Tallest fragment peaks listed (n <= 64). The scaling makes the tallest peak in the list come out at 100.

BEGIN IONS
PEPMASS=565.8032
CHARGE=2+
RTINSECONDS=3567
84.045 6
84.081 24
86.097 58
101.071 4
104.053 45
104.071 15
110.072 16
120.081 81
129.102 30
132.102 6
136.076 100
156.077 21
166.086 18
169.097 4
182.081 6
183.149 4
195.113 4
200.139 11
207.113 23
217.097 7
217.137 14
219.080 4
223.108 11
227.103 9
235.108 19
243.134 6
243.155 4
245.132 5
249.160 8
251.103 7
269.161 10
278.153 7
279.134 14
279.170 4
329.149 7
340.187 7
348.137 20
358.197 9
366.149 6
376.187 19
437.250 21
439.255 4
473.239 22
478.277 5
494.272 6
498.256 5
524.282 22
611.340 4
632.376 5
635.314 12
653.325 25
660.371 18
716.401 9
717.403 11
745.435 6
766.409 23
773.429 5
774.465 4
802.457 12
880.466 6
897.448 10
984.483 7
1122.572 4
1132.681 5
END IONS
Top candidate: NIIHPQVYF
Confidence in the match: probable, 85%
Other contenders: other (outside chance, 15%)
Mods: none; Elemental formula: C55H79N13O13; Calculated monoisotopic mass: 1129.5920 Da; Precursor error: -0.2 ppm; Matched intensity: 38%; Taxon: Homo sapiens; Measured neutral mass: 1129.592 Da; Residues the ladder does not order: N1-H4, P5-V7
Assignments:
84.05 → imm. Q-17
86.10 → imm. L/I
101.07 → imm. Q
110.07 → imm. H
120.08 → imm. F
136.08 → imm. Y
166.09 → y1
200.14 → a2
329.15 → y2
478.28 → b4
653.33 → y5
774.47 → a7
802.46 → b7

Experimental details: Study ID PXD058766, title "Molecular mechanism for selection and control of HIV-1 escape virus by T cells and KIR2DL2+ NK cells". The study's record names Homo sapiens and Human immunodeficiency virus 1. Recorded for this sample: strain: CD4.221-C*12:02; material: B lymphoblastoid cells; treatment: HIV-1 NL4-3 PolV472A infection; genotype: virus Pol V472A mutant; time: 3 days post infection; extract: HLA class I peptides (W6/32 immunoprecipitation); fraction: odd fraction pool. Which protease was used? None; the peptides were measured undigested. Mass spectrometer used: Q Exactive HF.